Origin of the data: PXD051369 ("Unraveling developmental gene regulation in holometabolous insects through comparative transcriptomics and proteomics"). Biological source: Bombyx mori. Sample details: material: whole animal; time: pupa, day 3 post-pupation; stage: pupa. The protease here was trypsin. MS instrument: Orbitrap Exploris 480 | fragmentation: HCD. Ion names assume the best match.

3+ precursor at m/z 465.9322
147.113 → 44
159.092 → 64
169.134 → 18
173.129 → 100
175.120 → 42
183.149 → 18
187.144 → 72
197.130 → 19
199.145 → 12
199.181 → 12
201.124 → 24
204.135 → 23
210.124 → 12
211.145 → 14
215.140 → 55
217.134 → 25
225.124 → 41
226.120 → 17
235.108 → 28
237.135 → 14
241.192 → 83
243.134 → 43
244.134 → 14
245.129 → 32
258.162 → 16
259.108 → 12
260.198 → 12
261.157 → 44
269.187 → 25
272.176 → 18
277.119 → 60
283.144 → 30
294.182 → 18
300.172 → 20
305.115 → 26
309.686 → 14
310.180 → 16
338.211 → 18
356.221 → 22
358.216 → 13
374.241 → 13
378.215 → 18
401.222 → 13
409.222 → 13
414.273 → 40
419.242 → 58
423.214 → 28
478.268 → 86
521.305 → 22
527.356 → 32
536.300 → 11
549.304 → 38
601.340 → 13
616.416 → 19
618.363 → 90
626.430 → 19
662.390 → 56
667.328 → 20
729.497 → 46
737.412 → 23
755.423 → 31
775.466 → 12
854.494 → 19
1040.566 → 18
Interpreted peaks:
| m/z | ion |
|---|---|
| 147.113 | y1 |
| 261.157 | y2 |
| 374.241 | y3 |
| 521.305 | y4 |
| 618.363 | y5 |
| 309.686 | y5++ |
| 755.423 | y6 |
| 378.215 | y6++ |
| 854.494 | y7 |
| 1040.566 | y8 |
| 243.134 | b2 |
| 356.221 | b3 |
| 601.340 | y5-NH3 |
| 225.124 | b2-H2O |
| 338.211 | b3-H2O |
| 215.140 | a2 |
| 358.216 | PFI internal |
| 401.222 | TIW internal |
| 423.214 | WVH internal |
| 536.300 | IWVH internal |
| 159.092 | Imm-W |
Proposed peptides: {"(ac)-VTIWVHPFINK": "85%", "anything else": "15%"}
Precursor error: +2.7 ppm; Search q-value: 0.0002